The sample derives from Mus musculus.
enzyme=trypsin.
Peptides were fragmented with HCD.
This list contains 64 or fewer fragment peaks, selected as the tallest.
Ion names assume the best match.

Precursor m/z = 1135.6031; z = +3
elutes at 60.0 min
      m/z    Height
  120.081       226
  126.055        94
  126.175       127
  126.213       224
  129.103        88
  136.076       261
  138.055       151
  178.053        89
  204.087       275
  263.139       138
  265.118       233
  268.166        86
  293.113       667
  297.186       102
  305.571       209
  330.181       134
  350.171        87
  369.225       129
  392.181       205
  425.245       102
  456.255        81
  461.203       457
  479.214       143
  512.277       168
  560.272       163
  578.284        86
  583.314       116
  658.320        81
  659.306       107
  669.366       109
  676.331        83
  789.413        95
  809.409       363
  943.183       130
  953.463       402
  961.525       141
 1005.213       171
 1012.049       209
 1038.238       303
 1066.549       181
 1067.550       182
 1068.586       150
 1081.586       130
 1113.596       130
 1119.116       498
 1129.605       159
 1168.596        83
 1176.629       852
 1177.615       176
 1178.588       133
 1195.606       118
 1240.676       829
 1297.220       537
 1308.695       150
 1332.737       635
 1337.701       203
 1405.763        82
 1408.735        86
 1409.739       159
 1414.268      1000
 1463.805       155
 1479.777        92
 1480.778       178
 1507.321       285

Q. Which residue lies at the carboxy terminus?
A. R, that is, arginine.

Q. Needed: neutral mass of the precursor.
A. 3403.787 Da [(m/z − 1.00728) × 3].

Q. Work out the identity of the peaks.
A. 369.225 is y3; 456.255 is y4; 669.366 is y6; 1113.596 is y10; 961.525 is y18 2+; 1012.049 is y19 2+; 1068.586 is y20 2+; 1119.116 is y21 2+; 1176.629 is y22 2+; 1240.676 is y23 2+; 1297.220 is y24 2+; 1332.737 is y25 2+; 1414.268 is y26 2+; 1463.805 is y27 2+; 1507.321 is y28 2+; 1005.213 is y28 3+; 1038.238 is y29 3+; 293.113 is b2; 392.181 is b3; 479.214 is b4; 578.284 is b5; 1168.596 is b10; 1405.763 is y26-NH3 2+; 461.203 is b4-H2O; 560.272 is b5-H2O; 265.118 is a2; 1129.605 is precursor-H2O 3+; 263.139 is int VY; 350.171 is int SVY; 136.076 is imm. Y

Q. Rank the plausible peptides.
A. YEVSVYALKDTLTSRPAQGVITTLENVSPPR
Posterior probability: 99%